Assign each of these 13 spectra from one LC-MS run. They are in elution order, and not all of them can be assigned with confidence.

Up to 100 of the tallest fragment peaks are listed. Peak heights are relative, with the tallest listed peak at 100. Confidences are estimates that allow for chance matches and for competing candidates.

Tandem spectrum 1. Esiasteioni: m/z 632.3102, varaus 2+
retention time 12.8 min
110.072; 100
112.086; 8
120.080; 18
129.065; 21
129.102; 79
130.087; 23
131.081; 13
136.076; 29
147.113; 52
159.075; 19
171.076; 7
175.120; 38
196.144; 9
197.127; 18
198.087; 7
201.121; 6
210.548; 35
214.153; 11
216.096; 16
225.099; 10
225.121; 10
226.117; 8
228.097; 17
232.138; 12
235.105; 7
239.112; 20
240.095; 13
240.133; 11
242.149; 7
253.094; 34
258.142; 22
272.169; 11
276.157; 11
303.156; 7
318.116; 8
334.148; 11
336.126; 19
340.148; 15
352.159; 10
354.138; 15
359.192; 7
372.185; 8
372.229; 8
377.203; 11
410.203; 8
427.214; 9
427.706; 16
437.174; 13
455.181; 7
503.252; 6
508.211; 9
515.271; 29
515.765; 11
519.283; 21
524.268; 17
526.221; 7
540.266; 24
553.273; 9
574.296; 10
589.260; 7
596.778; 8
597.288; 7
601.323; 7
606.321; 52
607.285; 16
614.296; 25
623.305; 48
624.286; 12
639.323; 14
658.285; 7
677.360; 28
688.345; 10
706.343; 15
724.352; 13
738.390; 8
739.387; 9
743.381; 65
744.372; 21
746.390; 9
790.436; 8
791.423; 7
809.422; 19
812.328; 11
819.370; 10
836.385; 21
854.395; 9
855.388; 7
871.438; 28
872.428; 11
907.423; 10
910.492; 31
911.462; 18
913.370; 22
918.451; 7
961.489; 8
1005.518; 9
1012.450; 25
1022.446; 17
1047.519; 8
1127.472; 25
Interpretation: ESHTAVVYTEK
Certainty: fairly confident, 90%
Mods: none
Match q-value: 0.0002
Annotation:
ion	m/z
y(1)	147.113
y(2)	276.157
y(3)	377.203
y(4)	540.266
y(5)	639.323
y(6)	738.390
y(7)	809.422
y(8)	910.492
y(9)	1047.519
y(9)^2+	524.268
b(3)	354.138
b(4)	455.181
b(5)	526.221
b(7)	724.352
y(1)-H2O	129.102
y(1)-NH3	130.087
y(2)-H2O	258.142
y(3)-H2O	359.192
y(7)-H2O	791.423
y(9)-H2O^2+	515.271
y(9)-NH3^2+	515.765
b(3)-H2O	336.126
b(4)-H2O	437.174
b(5)-H2O	508.211
b(6)-H2O	607.285
b(7)-H2O	706.343
p-H2O^2+	623.305
imm H	110.072
imm Y	136.076

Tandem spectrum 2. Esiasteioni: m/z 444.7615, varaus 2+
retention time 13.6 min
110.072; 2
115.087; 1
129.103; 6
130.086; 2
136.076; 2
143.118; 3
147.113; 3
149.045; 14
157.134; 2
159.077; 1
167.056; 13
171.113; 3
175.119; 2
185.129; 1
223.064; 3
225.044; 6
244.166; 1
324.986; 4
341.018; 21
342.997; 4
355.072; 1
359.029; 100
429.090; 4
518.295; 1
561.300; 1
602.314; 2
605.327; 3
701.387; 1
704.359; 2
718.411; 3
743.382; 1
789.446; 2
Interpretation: VALSAATQK
Certainty: fairly confident, 90%
Mods: none
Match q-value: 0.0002
Annotation:
ion	m/z
y(1)	147.113
y(5)	518.295
y(6)	605.327
y(7)	718.411
y(8)	789.446
b(2)	171.113
y(1)-H2O	129.103
y(1)-NH3	130.086
y(7)-NH3	701.387
a(2)	143.118

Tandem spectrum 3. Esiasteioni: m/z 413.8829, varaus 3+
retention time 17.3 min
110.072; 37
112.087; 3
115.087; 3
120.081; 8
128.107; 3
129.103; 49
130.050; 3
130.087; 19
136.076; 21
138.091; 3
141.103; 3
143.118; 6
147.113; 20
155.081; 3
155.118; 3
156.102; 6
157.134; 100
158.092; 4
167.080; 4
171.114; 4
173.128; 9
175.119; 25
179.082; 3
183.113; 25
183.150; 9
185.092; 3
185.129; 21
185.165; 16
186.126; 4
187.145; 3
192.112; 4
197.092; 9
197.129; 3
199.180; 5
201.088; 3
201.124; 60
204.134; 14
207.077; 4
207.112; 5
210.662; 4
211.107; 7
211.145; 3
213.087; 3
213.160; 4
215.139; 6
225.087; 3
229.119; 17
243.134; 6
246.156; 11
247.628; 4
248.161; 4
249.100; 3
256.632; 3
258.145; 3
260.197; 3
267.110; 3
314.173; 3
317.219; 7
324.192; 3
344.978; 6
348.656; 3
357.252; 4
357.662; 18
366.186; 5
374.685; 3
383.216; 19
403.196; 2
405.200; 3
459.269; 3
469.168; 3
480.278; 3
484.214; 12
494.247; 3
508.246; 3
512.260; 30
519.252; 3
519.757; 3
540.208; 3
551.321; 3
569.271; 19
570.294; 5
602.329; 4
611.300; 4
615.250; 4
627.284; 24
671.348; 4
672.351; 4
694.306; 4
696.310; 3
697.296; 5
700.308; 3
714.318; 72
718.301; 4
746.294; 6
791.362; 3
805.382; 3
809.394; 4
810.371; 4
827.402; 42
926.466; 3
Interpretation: AIEVLSDEHAR
Certainty: confident, 99%
Mods: none
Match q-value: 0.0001
Annotation:
ion	m/z
y(1)	175.119
y(2)	246.156
y(3)	383.216
y(3)^2+	192.112
y(4)	512.260
y(4)^2+	256.632
y(5)	627.284
y(6)	714.318
y(6)^2+	357.662
y(7)	827.402
y(8)	926.466
b(2)	185.129
b(3)	314.173
y(1)-NH3	158.092
y(3)-NH3	366.186
y(4)-H2O	494.247
y(4)-H2O^2+	247.628
y(6)-H2O	696.310
y(6)-NH3	697.296
y(6)-H2O^2+	348.656
y(7)-H2O	809.394
y(7)-NH3	810.371
y(7)-H2O^2+	405.200
y(9)-H2O^2+	519.252
a(2)	157.134
internal LS-CO	173.128
internal LS-H2O	183.113
internal VL-CO	185.165
internal LS	201.124
internal EV-H2O	211.107
internal VL	213.160
internal IE-CO	215.139
internal EV	229.119
internal IE	243.134
internal EH-H2O	249.100
internal EH	267.110
internal SDEH	469.168
imm H	110.072
imm R-NH3	112.087
y(9)-H2O^2+ isotope	519.757

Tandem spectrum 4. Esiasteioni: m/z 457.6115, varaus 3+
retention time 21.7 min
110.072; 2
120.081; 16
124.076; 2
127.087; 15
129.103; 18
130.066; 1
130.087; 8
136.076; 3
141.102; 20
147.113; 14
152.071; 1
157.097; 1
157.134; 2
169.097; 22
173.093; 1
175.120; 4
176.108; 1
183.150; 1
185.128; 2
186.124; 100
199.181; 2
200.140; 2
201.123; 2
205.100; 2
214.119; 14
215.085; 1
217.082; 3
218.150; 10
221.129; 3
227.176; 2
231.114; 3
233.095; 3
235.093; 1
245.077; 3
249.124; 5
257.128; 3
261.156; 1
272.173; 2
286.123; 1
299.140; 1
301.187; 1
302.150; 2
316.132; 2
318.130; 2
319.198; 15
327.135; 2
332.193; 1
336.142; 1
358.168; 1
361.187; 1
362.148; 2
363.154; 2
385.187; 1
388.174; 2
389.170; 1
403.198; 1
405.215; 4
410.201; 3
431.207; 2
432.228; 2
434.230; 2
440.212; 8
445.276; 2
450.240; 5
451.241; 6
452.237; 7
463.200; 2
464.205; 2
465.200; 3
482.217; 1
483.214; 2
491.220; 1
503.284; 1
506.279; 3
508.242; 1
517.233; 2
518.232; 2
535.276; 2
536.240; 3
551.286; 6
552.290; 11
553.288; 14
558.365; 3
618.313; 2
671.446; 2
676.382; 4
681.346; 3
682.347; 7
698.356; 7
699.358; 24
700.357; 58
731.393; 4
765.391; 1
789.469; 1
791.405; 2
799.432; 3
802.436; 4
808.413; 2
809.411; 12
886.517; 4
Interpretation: KEVKPLGLTVMR
Certainty: fairly confident, 90%
Mods: none
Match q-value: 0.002
Annotation:
ion	m/z
y(1)	175.120
y(4)	506.279
y(6)	676.382
y(7)	789.469
y(8)	886.517
Probable co-eluting peptide: NVFTMTAK, 2+, precursor 456.24. Ions: y(1) 147.113, b(2) 214.119, y(2) 218.150, y(3) 319.198, b(3) 361.187, y(4) 450.240, y(5) 551.286, y(6) 698.356

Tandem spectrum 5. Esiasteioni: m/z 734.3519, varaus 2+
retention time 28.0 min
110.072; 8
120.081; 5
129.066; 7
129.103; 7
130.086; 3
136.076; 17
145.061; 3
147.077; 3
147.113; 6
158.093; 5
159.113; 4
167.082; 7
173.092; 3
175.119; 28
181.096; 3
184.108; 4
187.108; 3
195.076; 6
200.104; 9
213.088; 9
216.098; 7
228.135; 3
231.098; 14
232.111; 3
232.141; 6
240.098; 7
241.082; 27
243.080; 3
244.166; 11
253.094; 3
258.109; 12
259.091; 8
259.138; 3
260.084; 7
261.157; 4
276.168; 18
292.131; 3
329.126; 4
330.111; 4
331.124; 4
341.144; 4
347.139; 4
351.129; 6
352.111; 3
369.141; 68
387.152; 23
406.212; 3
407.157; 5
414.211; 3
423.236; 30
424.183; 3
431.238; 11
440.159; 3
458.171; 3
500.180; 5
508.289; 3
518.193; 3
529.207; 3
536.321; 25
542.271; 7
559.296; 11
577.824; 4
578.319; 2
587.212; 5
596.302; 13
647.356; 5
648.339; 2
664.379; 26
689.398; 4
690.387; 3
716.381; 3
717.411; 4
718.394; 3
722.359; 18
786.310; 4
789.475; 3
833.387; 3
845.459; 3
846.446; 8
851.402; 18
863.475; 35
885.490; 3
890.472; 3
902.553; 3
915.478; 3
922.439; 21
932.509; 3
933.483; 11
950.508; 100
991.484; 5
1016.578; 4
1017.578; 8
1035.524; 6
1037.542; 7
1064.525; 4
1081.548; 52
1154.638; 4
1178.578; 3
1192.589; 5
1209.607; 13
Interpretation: EEQMSQAQLFTR
Certainty: confident, 99%
Mods: none
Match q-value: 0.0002
Annotation:
ion	m/z
y(1)	175.119
y(2)	276.168
y(3)	423.236
y(4)	536.321
y(5)	664.379
y(7)	863.475
y(8)	950.508
y(9)	1081.548
y(10)	1209.607
b(2)	259.091
b(3)	387.152
b(4)	518.193
y(1)-NH3	158.093
y(2)-NH3	259.138
y(3)-NH3	406.212
y(5)-NH3	647.356
y(6)-H2O	717.411
y(6)-NH3	718.394
y(7)-H2O	845.459
y(7)-NH3	846.446
y(8)-NH3	933.483
y(9)-NH3	1064.525
y(10)-NH3	1192.589
y(10)-H2O^2+	596.302
b(2)-H2O	241.082
b(3)-H2O	369.141
b(4)-H2O	500.180
b(5)-H2O	587.212
b(7)-H2O	786.310
a(2)	231.098
internal QA	200.104
internal SQ	216.098
internal EQ-H2O	240.098
internal EQ	258.109
internal QMS-H2O	329.126
internal QMS	347.139
imm F	120.081

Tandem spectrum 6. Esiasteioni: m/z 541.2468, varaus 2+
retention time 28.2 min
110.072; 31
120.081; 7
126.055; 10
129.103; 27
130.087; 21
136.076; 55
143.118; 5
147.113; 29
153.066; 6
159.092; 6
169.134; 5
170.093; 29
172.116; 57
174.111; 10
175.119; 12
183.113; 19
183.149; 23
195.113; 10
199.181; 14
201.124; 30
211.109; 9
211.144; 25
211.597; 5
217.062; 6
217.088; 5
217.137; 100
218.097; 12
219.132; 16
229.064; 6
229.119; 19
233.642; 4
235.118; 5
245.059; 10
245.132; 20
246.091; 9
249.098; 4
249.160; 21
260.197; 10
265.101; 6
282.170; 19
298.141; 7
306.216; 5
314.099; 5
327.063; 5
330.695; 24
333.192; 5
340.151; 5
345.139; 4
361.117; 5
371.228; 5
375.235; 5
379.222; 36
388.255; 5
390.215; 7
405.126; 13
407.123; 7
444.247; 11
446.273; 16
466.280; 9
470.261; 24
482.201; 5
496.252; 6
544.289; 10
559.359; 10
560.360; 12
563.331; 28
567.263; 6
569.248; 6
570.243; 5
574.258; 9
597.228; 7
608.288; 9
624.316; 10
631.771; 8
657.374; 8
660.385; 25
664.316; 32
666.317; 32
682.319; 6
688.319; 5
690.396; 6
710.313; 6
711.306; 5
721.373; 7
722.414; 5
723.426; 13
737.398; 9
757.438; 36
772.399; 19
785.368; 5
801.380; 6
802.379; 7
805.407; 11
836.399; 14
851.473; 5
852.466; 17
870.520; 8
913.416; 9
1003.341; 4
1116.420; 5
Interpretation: NMDIAM(+15.99)GWK
Certainty: fairly confident, 90%
Mods: oxidation on M6
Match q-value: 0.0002
Annotation:
ion	m/z
y(1)	147.113
y(2)	333.192
y(3)	390.215
y(5)	608.288
y(6)	721.373
y(7)	836.399
b(2)	246.091
b(3)	361.117
y(1)-H2O	129.103
y(1)-NH3	130.087
y(5)-CH4SO	544.289
y(6)-CH4SO	657.374
y(7)-CH4SO	772.399
b(2)-NH3	229.064
a(2)	218.097
imm W	159.092

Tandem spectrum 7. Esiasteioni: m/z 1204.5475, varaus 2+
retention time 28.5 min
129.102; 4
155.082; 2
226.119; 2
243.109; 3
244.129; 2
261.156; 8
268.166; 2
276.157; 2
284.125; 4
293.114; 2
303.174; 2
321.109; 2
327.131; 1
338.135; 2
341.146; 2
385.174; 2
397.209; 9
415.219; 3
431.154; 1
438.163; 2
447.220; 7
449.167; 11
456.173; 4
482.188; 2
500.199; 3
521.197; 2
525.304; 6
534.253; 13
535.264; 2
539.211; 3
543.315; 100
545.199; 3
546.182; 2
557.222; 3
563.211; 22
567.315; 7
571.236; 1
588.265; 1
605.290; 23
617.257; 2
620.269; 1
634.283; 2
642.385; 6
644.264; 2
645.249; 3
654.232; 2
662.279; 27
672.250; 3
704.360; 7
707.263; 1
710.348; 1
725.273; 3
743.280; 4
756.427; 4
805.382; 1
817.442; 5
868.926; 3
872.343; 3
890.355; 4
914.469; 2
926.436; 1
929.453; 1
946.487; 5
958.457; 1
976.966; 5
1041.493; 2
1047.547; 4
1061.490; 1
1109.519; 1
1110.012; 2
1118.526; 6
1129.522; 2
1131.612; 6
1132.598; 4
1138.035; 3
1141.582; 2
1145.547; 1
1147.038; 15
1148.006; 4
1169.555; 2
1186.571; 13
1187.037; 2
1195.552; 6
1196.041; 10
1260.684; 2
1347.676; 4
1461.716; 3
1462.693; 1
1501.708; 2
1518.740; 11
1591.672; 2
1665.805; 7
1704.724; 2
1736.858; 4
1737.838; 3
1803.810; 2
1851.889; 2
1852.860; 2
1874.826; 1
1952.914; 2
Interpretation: DGPGETDAFGNSEGKELVASGENK
Certainty: confident, 99%
Mods: none
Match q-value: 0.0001
Annotation:
ion	m/z
y(2)	261.156
y(4)	447.220
y(5)	534.253
y(6)	605.290
y(7)	704.360
y(8)	817.442
y(9)	946.487
y(11)	1131.612
y(13)	1347.676
y(14)	1461.716
y(15)	1518.740
y(16)	1665.805
y(17)	1736.858
y(17)^2+	868.926
y(18)	1851.889
y(18)^2+	926.436
y(19)	1952.914
y(19)^2+	976.966
y(20)^2+	1041.493
y(22)^2+	1118.526
y(23)^2+	1147.038
b(4)	327.131
b(5)	456.173
b(6)	557.222
b(7)	672.250
b(8)	743.280
b(9)	890.355
b(16)	1591.672
b(17)	1704.724
b(18)	1803.810
b(19)	1874.826
y(1)-H2O	129.102
y(2)-NH3	244.129
y(6)-NH3	588.265
y(9)-NH3	929.453
y(15)-NH3	1501.708
y(21)-NH3^2+	1061.490
y(22)-H2O^2+	1109.519
y(22)-NH3^2+	1110.012
y(23)-H2O^2+	1138.035
b(5)-H2O	438.163
b(6)-H2O	539.211
b(7)-H2O	654.232
b(8)-H2O	725.273
b(9)-H2O	872.343
p-H2O^2+	1195.552
p-NH3^2+	1196.041
internal GP	155.082
internal PGE	284.125
internal GPGE	341.146
internal PGET	385.174
internal PGETD	500.199
internal PGETDA	571.236

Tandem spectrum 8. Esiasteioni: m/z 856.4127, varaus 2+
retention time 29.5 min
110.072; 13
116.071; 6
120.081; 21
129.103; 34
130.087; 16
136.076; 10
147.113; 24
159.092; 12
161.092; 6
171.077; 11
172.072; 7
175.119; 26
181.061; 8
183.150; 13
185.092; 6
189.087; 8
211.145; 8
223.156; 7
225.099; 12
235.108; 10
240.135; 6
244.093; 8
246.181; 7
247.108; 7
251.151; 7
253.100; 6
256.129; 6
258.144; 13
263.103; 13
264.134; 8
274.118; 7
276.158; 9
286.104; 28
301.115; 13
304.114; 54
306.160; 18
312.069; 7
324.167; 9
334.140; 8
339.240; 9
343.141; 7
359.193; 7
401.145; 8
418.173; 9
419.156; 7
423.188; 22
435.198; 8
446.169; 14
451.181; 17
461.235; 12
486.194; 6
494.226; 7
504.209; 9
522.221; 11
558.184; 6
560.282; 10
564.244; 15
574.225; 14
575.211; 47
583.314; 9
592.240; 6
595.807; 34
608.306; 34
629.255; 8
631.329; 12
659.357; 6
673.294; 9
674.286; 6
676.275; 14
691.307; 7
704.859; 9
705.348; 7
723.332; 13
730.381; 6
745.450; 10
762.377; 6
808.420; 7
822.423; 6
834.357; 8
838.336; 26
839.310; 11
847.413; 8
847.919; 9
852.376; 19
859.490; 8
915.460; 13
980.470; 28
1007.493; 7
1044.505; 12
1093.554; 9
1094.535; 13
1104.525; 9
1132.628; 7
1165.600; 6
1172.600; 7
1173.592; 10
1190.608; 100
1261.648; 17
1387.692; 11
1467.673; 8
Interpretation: STDFAPIKEDFGQEK
Certainty: confident, 99%
Mods: none
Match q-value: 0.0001
Annotation:
ion	m/z
y(1)	147.113
y(2)	276.158
y(4)	461.235
y(5)	608.306
y(6)	723.332
y(7)	852.376
y(8)	980.470
y(9)	1093.554
y(10)	1190.608
y(10)^2+	595.807
y(11)	1261.648
y(11)^2+	631.329
y(12)^2+	704.859
y(13)^2+	762.377
b(2)	189.087
b(3)	304.114
b(4)	451.181
b(5)	522.221
b(10)	1104.525
y(1)-H2O	129.103
y(1)-NH3	130.087
y(2)-H2O	258.144
y(7)-H2O	834.357
y(10)-H2O	1172.600
b(2)-H2O	171.077
b(3)-H2O	286.104
b(5)-H2O	504.209
a(2)	161.092
a(4)	423.188
a(5)	494.226
p-H2O^2+	847.413
internal PI-CO	183.150
internal PI	211.145
internal DF-CO	235.108
internal DF	263.103
internal DFA	334.140
internal PIK	339.240
internal PIKEDF	730.381
imm F	120.081
p-H2O^2+ isotope	847.919

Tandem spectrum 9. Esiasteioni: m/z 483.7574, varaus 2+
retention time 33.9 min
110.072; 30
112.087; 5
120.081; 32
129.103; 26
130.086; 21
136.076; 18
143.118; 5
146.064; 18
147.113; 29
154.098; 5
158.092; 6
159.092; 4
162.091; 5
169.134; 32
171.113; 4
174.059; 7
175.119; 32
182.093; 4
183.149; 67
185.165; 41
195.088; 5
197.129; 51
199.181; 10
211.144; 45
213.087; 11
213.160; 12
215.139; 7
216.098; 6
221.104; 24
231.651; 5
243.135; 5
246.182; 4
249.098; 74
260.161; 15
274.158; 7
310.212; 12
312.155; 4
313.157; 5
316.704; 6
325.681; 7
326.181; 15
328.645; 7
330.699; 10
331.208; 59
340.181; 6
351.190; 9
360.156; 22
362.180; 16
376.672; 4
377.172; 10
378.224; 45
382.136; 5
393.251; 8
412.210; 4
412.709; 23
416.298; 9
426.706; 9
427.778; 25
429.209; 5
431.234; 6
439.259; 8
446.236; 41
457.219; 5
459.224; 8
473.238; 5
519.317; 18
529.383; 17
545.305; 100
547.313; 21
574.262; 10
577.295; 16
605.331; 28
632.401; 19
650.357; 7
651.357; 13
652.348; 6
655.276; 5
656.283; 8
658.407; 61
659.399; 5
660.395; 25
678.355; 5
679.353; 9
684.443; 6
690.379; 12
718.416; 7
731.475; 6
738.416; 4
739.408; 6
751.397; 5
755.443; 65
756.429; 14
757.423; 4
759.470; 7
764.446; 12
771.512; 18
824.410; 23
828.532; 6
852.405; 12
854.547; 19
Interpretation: (-17.03)-QHLPDFVK
Certainty: confident, 99%
Mods: cyclisation to pyroglutamate on the N-terminus
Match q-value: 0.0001
Annotation:
ion	m/z
y(1)	147.113
y(2)	246.182
y(3)	393.251
y(5)	605.331
y(6)	718.416
b(2)	249.098
b(3)	362.180
b(5)	574.262
y(1)-H2O	129.103
y(1)-NH3	130.086
a(2)	221.104
imm H	110.072
imm F	120.081

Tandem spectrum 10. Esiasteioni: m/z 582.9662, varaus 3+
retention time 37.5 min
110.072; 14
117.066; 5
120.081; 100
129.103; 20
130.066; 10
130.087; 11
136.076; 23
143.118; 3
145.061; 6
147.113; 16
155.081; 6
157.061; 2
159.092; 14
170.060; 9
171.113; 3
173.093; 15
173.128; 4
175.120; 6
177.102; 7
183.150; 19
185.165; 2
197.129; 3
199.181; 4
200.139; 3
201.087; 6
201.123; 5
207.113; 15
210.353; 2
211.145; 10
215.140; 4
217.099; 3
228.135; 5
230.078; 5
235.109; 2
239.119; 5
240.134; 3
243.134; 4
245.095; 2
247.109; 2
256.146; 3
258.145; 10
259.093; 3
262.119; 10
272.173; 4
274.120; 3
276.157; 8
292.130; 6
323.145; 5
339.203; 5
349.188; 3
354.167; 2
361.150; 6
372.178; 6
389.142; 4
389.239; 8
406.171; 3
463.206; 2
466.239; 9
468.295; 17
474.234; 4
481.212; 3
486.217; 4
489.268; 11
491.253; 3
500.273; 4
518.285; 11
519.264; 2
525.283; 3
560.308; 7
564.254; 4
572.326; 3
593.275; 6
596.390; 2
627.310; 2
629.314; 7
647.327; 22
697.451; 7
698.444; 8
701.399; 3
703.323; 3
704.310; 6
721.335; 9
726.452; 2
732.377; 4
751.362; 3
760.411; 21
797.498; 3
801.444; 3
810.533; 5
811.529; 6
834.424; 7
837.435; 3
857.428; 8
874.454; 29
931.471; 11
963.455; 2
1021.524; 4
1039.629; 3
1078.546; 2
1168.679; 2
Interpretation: WPPLVNDDIHAPGTSK
Certainty: fairly confident, 90%
Mods: none
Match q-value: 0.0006
Annotation:
ion	m/z
y(1)	147.113
y(5)	489.268
y(6)	560.308
y(7)^2+	349.188
y(12)^2+	627.310
y(14)^2+	732.377
y(1)-H2O	129.103
y(1)-NH3	130.087
a(2)	256.146
imm H	110.072
imm W	159.092
Probable co-eluting peptide: SGFNLEELEK, 2+, precursor 583.29. Ions: b(2) 145.061, y(2) 276.157, b(3) 292.130, y(3) 389.239, b(4) 406.171, y(4) 518.285, y(5) 647.327, y(6) 760.411, y(7) 874.454, y(8) 1021.524, y(9) 1078.546

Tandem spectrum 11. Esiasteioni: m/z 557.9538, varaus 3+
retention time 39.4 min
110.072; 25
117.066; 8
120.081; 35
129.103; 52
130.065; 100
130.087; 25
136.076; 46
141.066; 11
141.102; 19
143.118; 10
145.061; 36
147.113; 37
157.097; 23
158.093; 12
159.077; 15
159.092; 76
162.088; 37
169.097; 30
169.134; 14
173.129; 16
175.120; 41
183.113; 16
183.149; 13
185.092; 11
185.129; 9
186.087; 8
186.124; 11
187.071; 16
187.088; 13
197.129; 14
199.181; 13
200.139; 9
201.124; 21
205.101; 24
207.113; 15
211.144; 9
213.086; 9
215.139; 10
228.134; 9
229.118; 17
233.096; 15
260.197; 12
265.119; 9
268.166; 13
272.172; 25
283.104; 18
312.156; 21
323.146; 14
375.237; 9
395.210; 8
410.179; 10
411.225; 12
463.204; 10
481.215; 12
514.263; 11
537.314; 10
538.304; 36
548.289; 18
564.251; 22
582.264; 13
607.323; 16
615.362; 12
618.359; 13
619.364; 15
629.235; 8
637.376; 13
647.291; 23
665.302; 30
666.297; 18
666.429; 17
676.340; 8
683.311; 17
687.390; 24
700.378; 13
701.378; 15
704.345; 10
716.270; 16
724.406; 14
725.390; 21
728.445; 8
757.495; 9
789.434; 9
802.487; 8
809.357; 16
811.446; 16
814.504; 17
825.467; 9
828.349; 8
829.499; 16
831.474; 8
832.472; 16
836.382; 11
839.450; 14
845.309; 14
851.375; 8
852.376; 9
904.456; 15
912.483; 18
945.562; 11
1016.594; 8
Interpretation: TMYPAPVTSSVYLSR
Certainty: confident, 99%
Mods: none
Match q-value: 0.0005
Annotation:
ion	m/z
y(1)	175.120
y(3)	375.237
y(4)	538.304
y(5)	637.376
y(6)	724.406
y(7)	811.446
y(8)	912.483
b(2)	233.096
b(5)	564.251
y(1)-NH3	158.093
y(5)-H2O	619.364
a(2)	205.101
imm Y	136.076

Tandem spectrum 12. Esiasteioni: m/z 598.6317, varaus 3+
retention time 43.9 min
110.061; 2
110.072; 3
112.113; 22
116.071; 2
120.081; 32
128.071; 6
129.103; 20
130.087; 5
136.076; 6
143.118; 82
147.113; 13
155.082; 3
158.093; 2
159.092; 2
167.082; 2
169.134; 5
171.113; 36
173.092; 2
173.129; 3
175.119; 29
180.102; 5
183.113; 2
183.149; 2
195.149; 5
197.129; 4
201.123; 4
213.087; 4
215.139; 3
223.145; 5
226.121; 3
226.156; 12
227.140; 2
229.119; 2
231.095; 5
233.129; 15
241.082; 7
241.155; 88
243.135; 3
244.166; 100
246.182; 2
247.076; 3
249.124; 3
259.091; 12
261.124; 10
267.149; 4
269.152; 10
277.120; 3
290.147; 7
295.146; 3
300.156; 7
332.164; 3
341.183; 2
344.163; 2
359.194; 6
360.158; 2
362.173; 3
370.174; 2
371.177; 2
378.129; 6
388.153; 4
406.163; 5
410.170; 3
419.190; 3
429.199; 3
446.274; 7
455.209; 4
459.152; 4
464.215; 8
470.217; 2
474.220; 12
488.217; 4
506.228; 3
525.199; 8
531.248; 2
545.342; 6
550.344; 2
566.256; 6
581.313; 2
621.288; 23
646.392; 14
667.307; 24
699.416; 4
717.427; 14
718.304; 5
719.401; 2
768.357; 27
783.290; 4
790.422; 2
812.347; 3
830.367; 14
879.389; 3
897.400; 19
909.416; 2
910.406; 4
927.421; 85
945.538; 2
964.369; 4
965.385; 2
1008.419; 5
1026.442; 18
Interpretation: IM(+15.99)ASSPDMDLATVSALR
Certainty: fairly confident, 90%
Mods: oxidation on M2
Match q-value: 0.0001
Annotation:
ion	m/z
y(1)	175.119
y(4)	446.274
y(5)	545.342
y(6)	646.392
y(7)	717.427
y(9)	945.538
b(2)	261.124
b(3)	332.164
b(4)	419.190
b(5)	506.228
b(7)	718.304
b(9)	964.369
y(1)-NH3	158.093
y(7)-H2O	699.416
b(2)-CH4SO	197.129
b(5)-H2O	488.217
a(2)	233.129

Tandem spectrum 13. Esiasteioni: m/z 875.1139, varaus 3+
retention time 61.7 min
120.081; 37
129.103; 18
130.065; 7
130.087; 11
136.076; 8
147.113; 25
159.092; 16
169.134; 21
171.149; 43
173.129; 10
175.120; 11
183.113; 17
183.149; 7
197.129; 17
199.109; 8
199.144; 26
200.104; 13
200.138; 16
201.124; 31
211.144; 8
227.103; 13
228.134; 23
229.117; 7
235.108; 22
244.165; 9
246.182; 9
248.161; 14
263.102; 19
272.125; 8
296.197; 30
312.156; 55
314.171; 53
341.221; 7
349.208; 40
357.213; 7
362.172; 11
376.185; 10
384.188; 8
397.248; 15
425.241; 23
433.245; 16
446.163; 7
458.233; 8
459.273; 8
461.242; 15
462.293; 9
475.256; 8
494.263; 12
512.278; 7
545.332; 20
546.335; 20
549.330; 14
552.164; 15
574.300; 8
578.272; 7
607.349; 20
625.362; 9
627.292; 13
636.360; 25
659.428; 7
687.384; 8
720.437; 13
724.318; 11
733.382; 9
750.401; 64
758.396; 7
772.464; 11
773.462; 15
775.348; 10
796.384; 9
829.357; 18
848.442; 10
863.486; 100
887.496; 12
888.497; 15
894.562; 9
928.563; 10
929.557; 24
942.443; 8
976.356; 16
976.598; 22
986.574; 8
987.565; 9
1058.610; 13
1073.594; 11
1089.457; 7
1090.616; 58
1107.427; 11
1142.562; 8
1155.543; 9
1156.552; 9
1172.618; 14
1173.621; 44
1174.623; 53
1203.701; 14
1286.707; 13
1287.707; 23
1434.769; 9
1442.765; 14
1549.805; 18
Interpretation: ISIPVDISDSDMM(+15.99)LNIINSSITTK
Certainty: tentative, 55%
Not ruled out: ISIPVDISDSDM(+15.99)MLNIINSSITTK - tentative, 45%
Too few site-determining ions to place the modification firmly.
Annotation (best match):
ion	m/z
y(1)	147.113
y(2)	248.161
y(3)	349.208
y(4)	462.293
y(5)	549.330
y(6)	636.360
y(7)	750.401
y(8)	863.486
y(10)	1090.616
y(11)	1203.701
b(2)	201.124
b(6)	625.362
b(11)	1142.562
y(1)-H2O	129.103
y(1)-NH3	130.087
y(7)-NH3	733.382
y(10)-NH3	1073.594
b(2)-H2O	183.113
b(3)-H2O	296.197
b(6)-H2O	607.349
b(7)-H2O	720.437
a(2)	173.129
internal PVD	312.156
internal LNI	341.221
internal SIPV	397.248
internal IPVD	425.241

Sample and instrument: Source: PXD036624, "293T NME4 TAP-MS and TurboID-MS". organism=Homo sapiens. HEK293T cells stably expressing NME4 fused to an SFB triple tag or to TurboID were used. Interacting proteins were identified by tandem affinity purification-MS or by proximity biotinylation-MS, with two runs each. Recorded for this sample: strain: HEK293T; material: cells; treatment: bait: NME4. Enzyme: trypsin. Measured on Q Exactive HF (HCD).